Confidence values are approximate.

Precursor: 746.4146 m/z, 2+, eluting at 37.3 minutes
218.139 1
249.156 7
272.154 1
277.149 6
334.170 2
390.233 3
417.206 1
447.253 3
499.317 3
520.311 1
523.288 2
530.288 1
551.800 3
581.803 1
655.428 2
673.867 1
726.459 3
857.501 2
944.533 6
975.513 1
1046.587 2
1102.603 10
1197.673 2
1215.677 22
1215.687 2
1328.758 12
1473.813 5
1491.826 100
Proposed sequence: YLLGTSMARPAIAK, probability 0.99
Modifications: none
Chemical formula: C67H114N18O18S
Precursor neutral mass: 1490.815 Da
Assignments: y5 (499.317), y6 (655.428), y7 (726.459), y8 (857.501), y9 (944.533), y10²⁺ (523.288), y11 (1102.603), y11²⁺ (551.800), y12 (1215.687), y13 (1328.758), b2 (277.149), b3 (390.233), b4 (447.253), y12-H2O (1197.673), b5-H2O (530.288), b9-H2O (975.513), a2 (249.156), p (1491.826)

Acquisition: Digestion was done with trypsin.